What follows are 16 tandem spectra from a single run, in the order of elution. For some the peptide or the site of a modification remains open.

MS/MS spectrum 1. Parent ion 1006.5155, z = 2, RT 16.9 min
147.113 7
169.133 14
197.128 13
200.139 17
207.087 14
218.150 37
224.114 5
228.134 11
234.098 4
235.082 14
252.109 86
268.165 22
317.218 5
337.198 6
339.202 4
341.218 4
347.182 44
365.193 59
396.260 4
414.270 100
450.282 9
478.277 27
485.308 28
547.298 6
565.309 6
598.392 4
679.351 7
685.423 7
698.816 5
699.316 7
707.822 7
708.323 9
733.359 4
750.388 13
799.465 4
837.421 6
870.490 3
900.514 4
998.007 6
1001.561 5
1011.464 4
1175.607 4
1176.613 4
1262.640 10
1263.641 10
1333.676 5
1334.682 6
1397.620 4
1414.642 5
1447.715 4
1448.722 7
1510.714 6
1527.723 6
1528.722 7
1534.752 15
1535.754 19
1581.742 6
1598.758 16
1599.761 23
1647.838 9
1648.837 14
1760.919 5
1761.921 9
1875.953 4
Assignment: HNIISNASC[Propionamide]TTNSLAPVAK
Certainty: 0.90
Lower-ranked matches: nothing close
Monoisotopic mass: 2011.0157 Da
Mass error: +0.4 ppm
From protein: Glyceraldehyde-3-phosphate dehydrogenase (gap, B5Y8H9)
Location: 145-163
Residues the ladder does not order: H1-N2
Annotation:
y1: 147.113
int PV-28: 169.133
int PV: 197.128
y2-18: 200.139
y2: 218.150
a2: 224.114
int NI: 228.134
b2-18: 234.098
b2-17: 235.082
b2: 252.109
int APV: 268.165
y3: 317.218
a3: 337.198
int APVA: 339.202
int NII: 341.218
b3-18: 347.182
b3: 365.193
y4-18: 396.260
y4: 414.270
a4: 450.282
b4: 478.277
y5: 485.308
b5-18: 547.298
b5: 565.309
y6: 598.392
b6: 679.351
y7: 685.423
b13-18^2+: 698.816
b13-18^2+ isotope: 699.316
b13^2+: 707.822
b13^2+ isotope: 708.323
b7-17: 733.359
b7: 750.388
y8: 799.465
b8: 837.421
y9: 900.514
precursor-17^2+: 998.007
y10: 1001.561
b9: 1011.464
y11: 1175.607
y11 isotope: 1176.613
y12: 1262.640
y12 isotope: 1263.641
y13: 1333.676
y13 isotope: 1334.682
b13-17: 1397.620
b13: 1414.642
y14: 1447.715
y14 isotope: 1448.722
b14: 1527.723
b14 isotope: 1528.722
y15: 1534.752
y15 isotope: 1535.754
b15-17: 1581.742
b15: 1598.758
b15 isotope: 1599.761
y16: 1647.838
y16 isotope: 1648.837
y17: 1760.919
y17 isotope: 1761.921

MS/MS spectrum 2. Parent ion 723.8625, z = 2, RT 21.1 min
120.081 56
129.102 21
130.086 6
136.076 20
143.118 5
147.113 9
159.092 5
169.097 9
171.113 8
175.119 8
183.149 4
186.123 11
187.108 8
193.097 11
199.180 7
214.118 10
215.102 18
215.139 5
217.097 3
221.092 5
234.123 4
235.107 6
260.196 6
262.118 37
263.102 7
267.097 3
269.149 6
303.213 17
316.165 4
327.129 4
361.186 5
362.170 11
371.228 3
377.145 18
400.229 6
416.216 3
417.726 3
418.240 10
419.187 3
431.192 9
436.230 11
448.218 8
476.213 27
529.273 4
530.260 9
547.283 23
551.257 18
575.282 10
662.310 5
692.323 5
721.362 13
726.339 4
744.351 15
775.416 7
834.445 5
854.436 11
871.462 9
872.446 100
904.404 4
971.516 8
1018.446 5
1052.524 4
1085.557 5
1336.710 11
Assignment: VDFNVPLDEN[Deamidated]RK
Certainty: 0.95
Lower-ranked matches: nothing close
Monoisotopic mass: 1445.7151 Da
Mass error: -3.2 ppm
From protein: Phosphoglycerate kinase (pgk, A3DBQ0)
Location: 23-34
Residues the ladder does not order: V1-D2, P6-L7
Annotation:
F immonium: 120.081
y1-18: 129.102
y1-17: 130.086
y1: 147.113
int NV-28: 186.123
a2: 187.108
int NV: 214.118
b2: 215.102
int FN-28: 234.123
int DF-28: 235.107
int FN: 262.118
int DF: 263.102
y2: 303.213
int FNV: 361.186
b3: 362.170
int DFN: 377.145
y3-18: 400.229
y3: 418.240
a4: 448.218
b4: 476.213
y4-18: 529.273
y4-17: 530.260
y4: 547.283
b5: 575.282
y5: 662.310
int PLDEN[Deamidated]R: 726.339
y7-18: 854.436
y7: 872.446
y8: 971.516
y9: 1085.557

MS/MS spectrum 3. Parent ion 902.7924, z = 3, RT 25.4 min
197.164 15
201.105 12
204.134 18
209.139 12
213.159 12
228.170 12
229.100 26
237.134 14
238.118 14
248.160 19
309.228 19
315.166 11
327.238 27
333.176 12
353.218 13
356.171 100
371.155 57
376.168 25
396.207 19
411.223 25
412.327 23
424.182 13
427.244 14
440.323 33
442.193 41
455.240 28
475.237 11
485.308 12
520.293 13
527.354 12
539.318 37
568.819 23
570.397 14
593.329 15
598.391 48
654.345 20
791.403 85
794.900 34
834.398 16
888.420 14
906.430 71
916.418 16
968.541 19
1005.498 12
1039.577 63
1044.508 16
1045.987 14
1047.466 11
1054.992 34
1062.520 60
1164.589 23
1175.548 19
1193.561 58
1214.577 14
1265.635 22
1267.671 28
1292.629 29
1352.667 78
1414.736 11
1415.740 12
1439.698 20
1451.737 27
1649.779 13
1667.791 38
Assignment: KVVISAPSADAPMFVMGVN[Deamidated]HDKYTK
Certainty: 0.99
Lower-ranked matches: nothing close
Monoisotopic mass: 2705.3557 Da
Mass error: -0.1 ppm
From protein: Glyceraldehyde-3-phosphate dehydrogenase (Cthe_0137, A3DBP9)
Location: 117-141
Residues the ladder does not order: K1-V2, P7-D10, T24-K25
Annotation:
int PM-28: 201.105
int VI: 213.159
b2: 228.170
int PM: 229.100
y2: 248.160
b3-18: 309.228
b3: 327.238
int PSAD: 371.155
int PMF: 376.168
y6^2+: 396.207
y3: 411.223
a4: 412.327
b4: 440.323
int PSADA: 442.193
int PMFV: 475.237
b11^2+: 520.293
b5: 527.354
y4: 539.318
b12^2+: 568.819
a6: 570.397
b6: 598.391
y5: 654.345
y6: 791.403
y14^2+: 834.398
y7-18: 888.420
y7: 906.430
b10: 968.541
y8: 1005.498
b11: 1039.577
y9-18: 1044.508
y19-18^2+: 1045.987
y19^2+: 1054.992
y9: 1062.520
y10-18: 1175.548
y10: 1193.561
b13: 1267.671
y11: 1292.629
b14: 1414.736
b14 isotope: 1415.740
y12: 1439.698
y14-18: 1649.779
y14: 1667.791

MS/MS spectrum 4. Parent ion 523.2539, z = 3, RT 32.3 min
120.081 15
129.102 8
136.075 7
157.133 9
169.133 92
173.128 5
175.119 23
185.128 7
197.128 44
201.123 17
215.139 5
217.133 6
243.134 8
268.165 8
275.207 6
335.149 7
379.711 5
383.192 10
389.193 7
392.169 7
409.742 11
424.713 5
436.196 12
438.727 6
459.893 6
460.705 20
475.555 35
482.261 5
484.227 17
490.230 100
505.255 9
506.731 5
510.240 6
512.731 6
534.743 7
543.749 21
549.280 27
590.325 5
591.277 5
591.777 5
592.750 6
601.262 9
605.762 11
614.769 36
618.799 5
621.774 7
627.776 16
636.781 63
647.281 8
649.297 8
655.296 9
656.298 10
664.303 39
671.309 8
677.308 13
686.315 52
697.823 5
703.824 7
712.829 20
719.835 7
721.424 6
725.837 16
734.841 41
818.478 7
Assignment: not identified

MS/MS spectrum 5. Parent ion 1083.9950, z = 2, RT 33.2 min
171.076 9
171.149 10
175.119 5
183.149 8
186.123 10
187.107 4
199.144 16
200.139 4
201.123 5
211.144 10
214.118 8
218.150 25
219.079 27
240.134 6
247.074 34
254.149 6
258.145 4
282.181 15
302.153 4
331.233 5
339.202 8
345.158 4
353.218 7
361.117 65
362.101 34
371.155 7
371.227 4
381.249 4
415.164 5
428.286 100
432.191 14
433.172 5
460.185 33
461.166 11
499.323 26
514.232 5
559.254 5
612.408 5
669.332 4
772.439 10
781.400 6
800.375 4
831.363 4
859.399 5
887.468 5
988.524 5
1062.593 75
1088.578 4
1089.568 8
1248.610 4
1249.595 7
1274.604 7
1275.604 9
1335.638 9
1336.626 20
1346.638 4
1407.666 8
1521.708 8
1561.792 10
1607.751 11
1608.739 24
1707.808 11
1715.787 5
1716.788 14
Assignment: DMNVVSNASC[Carbamidomethyl]TTN[Deamidated]C[Carbamidomethyl]LAPLAK
Certainty: 0.99
Lower-ranked matches: nothing close
Monoisotopic mass: 2165.9755 Da
Mass error: -0.0 ppm
From protein: Glyceraldehyde-3-phosphate dehydrogenase (Cthe_0137, A3DBP9)
Location: 142-161
Residues the ladder does not order: D1-M2, A19-K20
Annotation:
int VV-28: 171.149
int PL-28: 183.149
int NV-28: 186.123
int VS: 187.107
int VV: 199.144
y2-18: 200.139
y2-17: 201.123
int PL: 211.144
int NV: 214.118
y2: 218.150
a2: 219.079
b2: 247.074
int LAP: 282.181
y3: 331.233
int MNV: 345.158
int APLA: 353.218
b3: 361.117
y4: 428.286
a4: 432.191
b4: 460.185
y5: 499.323
b5: 559.254
y6: 612.408
y7: 772.439
b8: 831.363
y8: 887.468
y9: 988.524
y10: 1089.568
y11: 1249.595
y12: 1336.626
y13: 1407.666
y14: 1521.708
y15: 1608.739
y16: 1707.808

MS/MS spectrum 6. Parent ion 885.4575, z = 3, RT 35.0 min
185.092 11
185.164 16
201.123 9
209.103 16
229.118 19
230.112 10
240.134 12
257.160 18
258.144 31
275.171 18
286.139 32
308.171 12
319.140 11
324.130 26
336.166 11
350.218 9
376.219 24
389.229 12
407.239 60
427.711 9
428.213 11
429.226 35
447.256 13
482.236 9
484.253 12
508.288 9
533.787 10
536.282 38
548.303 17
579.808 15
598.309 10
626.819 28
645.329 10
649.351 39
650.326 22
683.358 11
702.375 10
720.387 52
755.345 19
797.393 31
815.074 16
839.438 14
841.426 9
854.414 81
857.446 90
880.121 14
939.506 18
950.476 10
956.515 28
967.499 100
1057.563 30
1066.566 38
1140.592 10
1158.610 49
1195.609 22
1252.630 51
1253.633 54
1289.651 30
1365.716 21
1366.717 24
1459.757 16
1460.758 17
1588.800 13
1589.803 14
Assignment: VIH[Carbamidomethyl]ENFGIVEGLMTTVHATTATQK
Certainty: 0.70
Lower-ranked matches: something unlisted - 0.30
Annotation:
a2: 185.164
int TV: 201.123
int HA: 209.103
int VE: 229.118
int TQ: 230.112
y2-18: 257.160
y2-17: 258.144
y2: 275.171
int VEG: 286.139
int IH[Carbamidomethyl]: 308.171
int NFG: 319.140
int H[Carbamidomethyl]E: 324.130
y3: 376.219
b3-18: 389.229
b3: 407.239
b7^2+: 427.711
y8^2+: 429.226
y4: 447.256
b8^2+: 484.253
a4: 508.288
b9^2+: 533.787
b4: 536.282
y5: 548.303
y11^2+: 579.808
b10^2+: 598.309
b11^2+: 626.819
y12^2+: 645.329
y6: 649.351
b5: 650.326
b12^2+: 683.358
y7-18: 702.375
y7: 720.387
b6: 797.393
y8-18: 839.438
b7: 854.414
y8: 857.446
a8: 939.506
b8-17: 950.476
y9: 956.515
b8: 967.499
y10: 1057.563
b9: 1066.566
y11-18: 1140.592
y11: 1158.610
b10: 1195.609
b11: 1252.630
b11 isotope: 1253.633
y12: 1289.651
b12: 1365.716
b12 isotope: 1366.717
y14: 1459.757
y14 isotope: 1460.758
y15: 1588.800
y15 isotope: 1589.803

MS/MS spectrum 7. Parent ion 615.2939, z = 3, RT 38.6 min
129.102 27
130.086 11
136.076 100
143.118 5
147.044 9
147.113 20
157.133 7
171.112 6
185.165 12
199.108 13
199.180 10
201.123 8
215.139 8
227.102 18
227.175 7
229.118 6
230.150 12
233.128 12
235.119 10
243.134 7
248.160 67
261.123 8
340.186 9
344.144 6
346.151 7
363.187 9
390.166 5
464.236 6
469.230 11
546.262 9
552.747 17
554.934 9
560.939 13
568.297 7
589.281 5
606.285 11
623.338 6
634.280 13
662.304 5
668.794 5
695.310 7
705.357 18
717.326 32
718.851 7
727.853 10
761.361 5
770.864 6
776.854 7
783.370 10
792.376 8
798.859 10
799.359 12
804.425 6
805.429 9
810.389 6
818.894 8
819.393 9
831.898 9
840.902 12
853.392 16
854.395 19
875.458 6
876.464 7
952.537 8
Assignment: YPEIEVVAVNDITDTK with a calcium ion in place of two protons (+37.947 Da) (unlocalised)
Certainty: 0.40
Lower-ranked matches: something unlisted - 0.60
Annotation:
y1-18: 129.102
y1-17: 130.086
Y immonium: 136.076
y1: 147.113
y2-18: 230.150
a2: 233.128
y2: 248.160
b2: 261.123
int PEI: 340.186
y3: 363.187
b3: 390.166
y4: 464.236
y15^3+: 560.939
y12-18^2+: 662.304
y13-18^2+: 718.851
y13^2+: 727.853
y14-18^2+: 783.370
y14^2+: 792.376
y15-18^2+: 831.898
y15^2+: 840.902

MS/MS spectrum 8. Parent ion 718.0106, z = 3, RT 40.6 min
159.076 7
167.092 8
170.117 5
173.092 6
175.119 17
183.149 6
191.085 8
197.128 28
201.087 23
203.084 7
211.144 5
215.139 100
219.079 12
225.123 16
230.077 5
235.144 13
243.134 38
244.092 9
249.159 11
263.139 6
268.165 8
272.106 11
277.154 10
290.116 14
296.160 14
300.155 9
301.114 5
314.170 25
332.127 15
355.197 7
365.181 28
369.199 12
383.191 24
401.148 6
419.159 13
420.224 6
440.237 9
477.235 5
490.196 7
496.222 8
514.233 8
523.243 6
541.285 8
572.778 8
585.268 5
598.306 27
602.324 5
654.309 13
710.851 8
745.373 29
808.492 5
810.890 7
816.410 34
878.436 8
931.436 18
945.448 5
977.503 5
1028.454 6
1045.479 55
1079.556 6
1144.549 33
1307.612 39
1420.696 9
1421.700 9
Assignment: ELASMAEIYVNDAFGTAH[Carbamidomethyl]R
Certainty: 0.90
Lower-ranked matches: nothing close
Monoisotopic mass: 2151.0055 Da
Mass error: +2.1 ppm
From protein: Phosphoglycerate kinase (pgk, A3DBQ0)
Location: 137-155
Residues the ladder does not order: E1-L2, S4-M5, A6-E7
Annotation:
int AS: 159.076
int TA: 173.092
y1: 175.119
int SM-28: 191.085
int AE: 201.087
int MA: 203.084
a2: 215.139
int SM: 219.079
b2-18: 225.123
int ND: 230.077
int YV-28: 235.144
b2: 243.134
int IY-28: 249.159
int YV: 263.139
int ASM-18: 272.106
int IY: 277.154
int ASM: 290.116
b3-18: 296.160
int NDA: 301.114
b3: 314.170
int MAE: 332.127
y2: 369.199
b4-18: 383.191
int SMAE: 419.159
y3: 440.237
int AEIY: 477.235
b5-18: 514.233
y9^2+: 523.243
y4: 541.285
y10^2+: 572.778
b6-18: 585.268
y5: 598.306
y11^2+: 654.309
y12^2+: 710.851
y6: 745.373
y14^2+: 810.890
y7: 816.410
y8: 931.436
y9-17: 1028.454
y9: 1045.479
y10: 1144.549
y11: 1307.612
y12: 1420.696
y12 isotope: 1421.700

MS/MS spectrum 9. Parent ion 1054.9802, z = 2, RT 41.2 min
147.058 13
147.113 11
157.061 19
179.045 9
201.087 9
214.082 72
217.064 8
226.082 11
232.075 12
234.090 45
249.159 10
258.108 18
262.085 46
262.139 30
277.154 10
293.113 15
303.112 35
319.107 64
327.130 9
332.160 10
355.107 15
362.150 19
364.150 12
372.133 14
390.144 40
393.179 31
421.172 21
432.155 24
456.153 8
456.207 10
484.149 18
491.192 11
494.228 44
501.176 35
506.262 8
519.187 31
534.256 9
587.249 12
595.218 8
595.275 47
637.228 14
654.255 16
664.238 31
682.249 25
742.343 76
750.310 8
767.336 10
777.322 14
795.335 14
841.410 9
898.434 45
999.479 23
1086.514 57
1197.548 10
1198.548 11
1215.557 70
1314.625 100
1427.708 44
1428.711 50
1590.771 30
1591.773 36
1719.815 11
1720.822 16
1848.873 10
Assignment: SC[Propionamide]GAEYIVESTGVFTTMDK
Certainty: 0.75
Lower-ranked matches: something unlisted - 0.25
Annotation:
y1: 147.113
int AE: 201.087
int C[Propionamide]G: 232.075
a2: 234.090
int YI-28: 249.159
int GAE: 258.108
b2: 262.085
y2: 262.139
int YI: 277.154
int EY: 293.113
int C[Propionamide]GA: 303.112
b3: 319.107
a4: 362.150
int AEY: 364.150
b4-18: 372.133
b4: 390.144
y3: 393.179
int GAEY: 421.172
int C[Propionamide]GAE: 432.155
a5: 491.192
y4: 494.228
b5-18: 501.176
b5: 519.187
y5: 595.275
a6: 654.255
b6-18: 664.238
b6: 682.249
y6: 742.343
a7: 767.336
b7-18: 777.322
b7: 795.335
y7: 841.410
y8: 898.434
y9: 999.479
y10: 1086.514
y11-18: 1197.548
y11-18 isotope: 1198.548
y11: 1215.557
y12: 1314.625
y13: 1427.708
y13 isotope: 1428.711
y14: 1590.771
y14 isotope: 1591.773
y15: 1719.815
y15 isotope: 1720.822

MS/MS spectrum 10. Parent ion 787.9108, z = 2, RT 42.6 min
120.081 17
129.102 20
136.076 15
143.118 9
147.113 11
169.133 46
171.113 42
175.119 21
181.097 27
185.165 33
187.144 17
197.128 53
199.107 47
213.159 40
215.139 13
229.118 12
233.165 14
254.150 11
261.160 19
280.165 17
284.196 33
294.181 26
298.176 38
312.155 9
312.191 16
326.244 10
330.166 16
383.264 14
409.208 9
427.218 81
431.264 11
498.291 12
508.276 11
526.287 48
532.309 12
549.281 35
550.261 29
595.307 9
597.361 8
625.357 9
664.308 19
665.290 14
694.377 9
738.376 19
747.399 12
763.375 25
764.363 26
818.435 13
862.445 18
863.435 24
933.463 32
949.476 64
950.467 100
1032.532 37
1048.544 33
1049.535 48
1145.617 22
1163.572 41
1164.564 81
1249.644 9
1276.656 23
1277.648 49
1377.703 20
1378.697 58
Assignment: not identified

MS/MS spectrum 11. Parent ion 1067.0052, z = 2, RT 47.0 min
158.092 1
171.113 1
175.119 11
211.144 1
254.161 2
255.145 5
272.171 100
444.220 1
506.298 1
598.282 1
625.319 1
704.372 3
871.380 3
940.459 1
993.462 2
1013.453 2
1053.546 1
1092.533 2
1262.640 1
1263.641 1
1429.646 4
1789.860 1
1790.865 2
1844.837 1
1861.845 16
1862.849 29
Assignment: GILGYTEDAVVSSDFIGDPR and a sodium ion in place of a proton (+21.982 Da), position not fixed by the fragments
Certainty: 0.40
Lower-ranked matches: something unlisted - 0.60
Annotation:
y1-17: 158.092
b2: 171.113
y1: 175.119
y2-18: 254.161
y2-17: 255.145
y2: 272.171
y4: 444.220
y6: 704.372
b8: 871.380
y9: 993.462
y10: 1092.533
y12: 1262.640
y12 isotope: 1263.641
b14: 1429.646
b18: 1861.845
b18 isotope: 1862.849

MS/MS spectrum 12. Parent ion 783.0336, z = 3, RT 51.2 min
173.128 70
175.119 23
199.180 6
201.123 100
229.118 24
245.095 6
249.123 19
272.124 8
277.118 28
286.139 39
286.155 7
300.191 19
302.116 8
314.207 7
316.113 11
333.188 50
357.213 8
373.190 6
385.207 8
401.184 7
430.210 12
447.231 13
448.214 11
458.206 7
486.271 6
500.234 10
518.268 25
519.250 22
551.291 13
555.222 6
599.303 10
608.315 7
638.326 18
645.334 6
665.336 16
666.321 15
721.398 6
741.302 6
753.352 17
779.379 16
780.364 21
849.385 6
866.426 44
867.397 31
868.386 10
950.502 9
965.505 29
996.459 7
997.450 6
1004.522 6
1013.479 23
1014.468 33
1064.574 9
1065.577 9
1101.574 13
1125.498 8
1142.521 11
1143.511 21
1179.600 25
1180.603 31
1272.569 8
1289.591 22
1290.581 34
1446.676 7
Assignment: TVVWN[Deamidated]GPM[Oxidation]GVFEFSNFANGTR
Certainty: 0.40
Lower-ranked matches: TVVWNGPM[Oxidation]GVFEFSNFAN[Deamidated]GTR - 0.30; TVVWNGPM[Oxidation]GVFEFSN[Deamidated]FANGTR - 0.20
From protein: Phosphoglycerate kinase (pgk, A3DBQ0)
Location: 316-336
Annotation (top candidate):
a2: 173.128
y1: 175.119
b2: 201.123
int PM[Oxidation]: 245.095
int FE-28: 249.123
int FE: 277.118
int VW: 286.155
b3: 300.191
int GPM[Oxidation]: 302.116
y3: 333.188
int VWN[Deamidated]: 401.184
y4: 447.231
int VWN[Deamidated]G: 458.206
b4: 486.271
y5: 518.268
y6: 665.336
y7: 779.379
y8-17: 849.385
y9-17: 996.459
y9: 1013.479
y10-17: 1125.498
y10: 1142.521
y11-17: 1272.569
y11: 1289.591

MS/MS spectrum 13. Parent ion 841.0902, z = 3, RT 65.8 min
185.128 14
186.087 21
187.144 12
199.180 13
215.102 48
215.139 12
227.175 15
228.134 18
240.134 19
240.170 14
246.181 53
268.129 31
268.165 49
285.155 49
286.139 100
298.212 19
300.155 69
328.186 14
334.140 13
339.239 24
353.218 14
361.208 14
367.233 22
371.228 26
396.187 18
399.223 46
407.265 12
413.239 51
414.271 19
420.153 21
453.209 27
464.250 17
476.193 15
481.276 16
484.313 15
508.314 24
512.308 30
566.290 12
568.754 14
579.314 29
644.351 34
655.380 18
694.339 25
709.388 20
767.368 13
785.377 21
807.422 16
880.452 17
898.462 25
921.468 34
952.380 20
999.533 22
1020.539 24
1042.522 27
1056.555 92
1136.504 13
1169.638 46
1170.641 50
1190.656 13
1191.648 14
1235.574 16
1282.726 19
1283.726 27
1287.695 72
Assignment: unidentified

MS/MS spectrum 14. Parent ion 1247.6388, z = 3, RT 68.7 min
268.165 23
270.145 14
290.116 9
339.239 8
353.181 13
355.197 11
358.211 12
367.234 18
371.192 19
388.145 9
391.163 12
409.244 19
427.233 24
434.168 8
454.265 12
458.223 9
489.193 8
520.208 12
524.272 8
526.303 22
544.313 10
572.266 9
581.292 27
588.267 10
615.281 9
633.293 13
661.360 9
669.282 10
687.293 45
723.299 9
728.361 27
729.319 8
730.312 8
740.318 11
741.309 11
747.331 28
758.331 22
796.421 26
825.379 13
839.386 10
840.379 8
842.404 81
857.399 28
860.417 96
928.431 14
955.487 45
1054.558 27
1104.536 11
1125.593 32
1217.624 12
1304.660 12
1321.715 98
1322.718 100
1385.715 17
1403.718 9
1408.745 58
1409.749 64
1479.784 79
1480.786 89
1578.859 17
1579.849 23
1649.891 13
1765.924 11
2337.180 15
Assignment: M[Oxidation]AATELNLPFLSVPTATSNDAVASPVAVINFGDYVK picked at isotope +2
Certainty: 0.85
Lower-ranked matches: M[Oxidation]AATELNLPFLSVPTATSN[Deamidated]DAVASPVAVINFGDYVK picked at isotope +1 - 0.10
Monoisotopic mass: 3737.8862 Da
From protein: Glycerol-1-phosphate dehydrogenase [NAD(P)] (Sn-glycerol-1-phosphate dehydrogenase) (G-1-P dehydrogenase)(Enantiomeric glycerophosphate synthase) (COPRO5265_0587, B5Y844)
Location: 98-133
Residues the ladder does not order: M1-A3, P9-F10, P14-D20, P25-V26, Y34-K36
Annotation (top candidate):
int PVA: 268.165
int PTA: 270.145
b3: 290.116
int VASP: 355.197
int LPF: 358.211
int PVAV: 367.234
int PTAT: 371.192
int SNDA: 388.145
b4: 391.163
y3: 409.244
int NFGD: 434.168
int TELN: 458.223
b5: 520.208
y4: 524.272
int PFLSV: 544.313
int PTATSN: 572.266
y5: 581.292
b6-18: 615.281
b6: 633.293
y12^2+: 661.360
y6: 728.361
b7-18: 729.319
b7-17: 730.312
b7: 747.331
b8-64: 796.421
y7-17: 825.379
y7: 842.404
b8: 860.417
y8: 955.487
y9: 1054.558
b10: 1104.536
y10: 1125.593
b11: 1217.624
b12: 1304.660
y12: 1321.715
y12 isotope: 1322.718
b13-18: 1385.715
b13: 1403.718
y13: 1408.745
y13 isotope: 1409.749
y14: 1479.784
y14 isotope: 1480.786
y15: 1578.859
y15 isotope: 1579.849
y16: 1649.891

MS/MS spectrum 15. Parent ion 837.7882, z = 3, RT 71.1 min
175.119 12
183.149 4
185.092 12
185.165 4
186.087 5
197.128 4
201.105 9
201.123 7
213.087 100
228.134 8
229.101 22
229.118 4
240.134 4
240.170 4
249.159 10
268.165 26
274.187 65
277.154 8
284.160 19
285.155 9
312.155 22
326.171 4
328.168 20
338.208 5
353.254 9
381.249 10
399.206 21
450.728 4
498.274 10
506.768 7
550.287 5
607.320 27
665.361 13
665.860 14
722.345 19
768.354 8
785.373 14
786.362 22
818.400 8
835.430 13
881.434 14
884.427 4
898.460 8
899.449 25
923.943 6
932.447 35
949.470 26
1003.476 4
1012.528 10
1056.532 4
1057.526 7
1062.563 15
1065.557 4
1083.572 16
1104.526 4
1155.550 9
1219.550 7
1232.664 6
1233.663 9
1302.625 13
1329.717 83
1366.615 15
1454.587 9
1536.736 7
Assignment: QGVQ[Deamidated]GISDLIAVPGLINLDFADVR
Certainty: 0.90
Lower-ranked matches: nothing close
Monoisotopic mass: 2510.3381 Da
Mass error: +1.9 ppm
From protein: Cell division protein FtsZ (ftsZ, F4LT24)
Location: 192-215
Residues the ladder does not order: Q1-G2, Q4-D8, G14-L15, F20-D22
Annotation:
y1: 175.119
b2: 186.087
int VP: 197.128
int IS: 201.123
int IN: 228.134
int VQ[Deamidated]: 229.118
int AVP: 268.165
y2: 274.187
b3: 285.155
int IAVP: 381.249
y5: 607.320
y12^2+: 665.361
y12^2+ isotope: 665.860
y6: 722.345
b8-18: 768.354
b8: 786.362
y7-17: 818.400
y7: 835.430
b9-18: 881.434
b9: 899.449
y8-17: 932.447
y8: 949.470
b10: 1012.528
y9: 1062.563
b11-18: 1065.557
b11: 1083.572
y11: 1232.664
y11 isotope: 1233.663
y12: 1329.717

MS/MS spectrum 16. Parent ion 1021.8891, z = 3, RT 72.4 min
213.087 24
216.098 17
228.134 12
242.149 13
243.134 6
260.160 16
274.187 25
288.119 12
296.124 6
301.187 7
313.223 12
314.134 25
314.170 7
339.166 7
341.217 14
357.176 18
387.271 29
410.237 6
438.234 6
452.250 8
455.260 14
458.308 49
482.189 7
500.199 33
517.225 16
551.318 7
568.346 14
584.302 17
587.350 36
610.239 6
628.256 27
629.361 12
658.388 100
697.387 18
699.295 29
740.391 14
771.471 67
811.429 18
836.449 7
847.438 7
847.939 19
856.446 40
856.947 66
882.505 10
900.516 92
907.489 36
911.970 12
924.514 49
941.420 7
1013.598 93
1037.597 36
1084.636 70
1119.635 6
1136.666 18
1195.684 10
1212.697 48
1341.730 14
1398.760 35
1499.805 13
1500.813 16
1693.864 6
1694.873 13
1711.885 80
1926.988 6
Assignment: ALGVNIENLIVSQPDTGEQALEIAEALVR picked at isotope +1
Certainty: 0.99
Lower-ranked matches: nothing close
Monoisotopic mass: 3061.6295 Da
From protein: Protein RecA (recA, L7VRB1)
Location: 106-134
Residues the ladder does not order: A1-G3, S12-Q13, P14-D15, V28-R29
Annotation:
int PD: 213.087
int SQ: 216.098
int NI: 228.134
b3: 242.149
int IE: 243.134
y2: 274.187
int TGE: 288.119
int PDT-18: 296.124
a4: 313.223
int PDT: 314.134
int ALE: 314.170
int NIE-18: 339.166
b4: 341.217
int NIE: 357.176
y3: 387.271
b5-17: 438.234
b5: 455.260
y4: 458.308
int PDTGE: 500.199
b6-17: 551.318
b6: 568.346
y5: 587.350
int PDTGEQ: 628.256
y6: 658.388
b7: 697.387
y7: 771.471
b8: 811.429
y16-18^2+: 847.438
y16-17^2+: 847.939
y16^2+: 856.446
y16^2+ isotope: 856.947
y8-18: 882.505
y8: 900.516
b9-17: 907.489
y17-17^2+: 911.970
b9: 924.514
y9: 1013.598
b10: 1037.597
y10: 1084.636
b11-17: 1119.635
b11: 1136.666
y11: 1212.697
y12: 1341.730
y13: 1398.760
y14: 1499.805
y14 isotope: 1500.813
y16-18: 1693.864
y16-17: 1694.873
y16: 1711.885
y18: 1926.988

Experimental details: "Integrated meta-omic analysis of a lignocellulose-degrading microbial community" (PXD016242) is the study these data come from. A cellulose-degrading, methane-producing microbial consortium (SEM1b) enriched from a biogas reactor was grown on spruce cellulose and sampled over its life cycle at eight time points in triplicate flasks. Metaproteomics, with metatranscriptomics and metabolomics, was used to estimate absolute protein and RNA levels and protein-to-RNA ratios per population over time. Cells separated from substrate by centrifugation, bead-beating lysis, SDS-PAGE with each lane cut into 16 slices, in-gel trypsin digestion, C18 desalting; nanoLC-MS/MS on Q Exactive, 90 min gradient, data-dependent top-10, label-free quantification. Sample details: organism: SEM1b microbial consortium (Ruminiclostridium thermocellum, Coprothermobacter proteolyticus, Methanothermobacter thermautotrophicus and others); material: cells from culture; medium: spruce cellulose medium; time: 13 h. Digestion of the proteins employed trypsin. Tandem mass spectra were obtained on Q Exactive by means of HCD fragmentation.